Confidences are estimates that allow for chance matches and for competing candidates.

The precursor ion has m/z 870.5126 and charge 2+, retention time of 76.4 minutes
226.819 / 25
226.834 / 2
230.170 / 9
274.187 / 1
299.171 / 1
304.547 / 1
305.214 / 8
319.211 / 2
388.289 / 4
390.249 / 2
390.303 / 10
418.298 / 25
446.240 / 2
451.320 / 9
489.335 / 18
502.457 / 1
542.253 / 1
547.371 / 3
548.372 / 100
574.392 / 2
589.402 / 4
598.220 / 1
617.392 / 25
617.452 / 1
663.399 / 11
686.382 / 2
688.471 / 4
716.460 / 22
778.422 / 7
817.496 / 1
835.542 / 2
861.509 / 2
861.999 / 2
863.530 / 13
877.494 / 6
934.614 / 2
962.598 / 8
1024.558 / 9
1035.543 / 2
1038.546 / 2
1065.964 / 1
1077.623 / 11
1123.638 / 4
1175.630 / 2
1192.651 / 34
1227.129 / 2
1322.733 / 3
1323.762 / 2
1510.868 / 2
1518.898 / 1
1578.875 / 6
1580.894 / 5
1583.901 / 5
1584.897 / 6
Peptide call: (+304.21)-LAQVFVDDPK(+304.21) (firm)
Elemental formula: C68[13C]14H132N14[15N]4O22
Intensity explained: 78%
From protein: 3-deoxy-manno-octulosonate cytidylyltransferase (kdsB, Q6MPP1)
Residues: 110-119
Stretches of unproven order: none
Matched peaks: y2 = 548.372, b8 = 1192.651, b1 = 418.298, b3 = 617.392, b4 = 716.460, b2 = 489.335, b5 = 863.530, b7 = 1077.623, y3 = 663.399, a1 = 390.303, y1 = 451.320, y6 = 1024.558, tag ion = 305.214, b6 = 962.598, y4 = 778.422, y5 = 877.494, a4 = 688.471, y7 = 1123.638, a3 = 589.402, y9 = 1322.733, prec-H2O^2 = 861.509, b8-NH3 = 1175.630, prec-NH3^2 = 861.999, internal AQVF = 446.240, internal AQV = 299.171

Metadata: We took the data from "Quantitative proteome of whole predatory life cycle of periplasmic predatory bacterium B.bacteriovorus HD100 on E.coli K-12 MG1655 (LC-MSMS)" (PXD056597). This sample is of Bdellovibrio bacteriovorus HD100 origin. Peptides were generated by digestion with trypsin. Instrument: Orbitrap Fusion Lumos.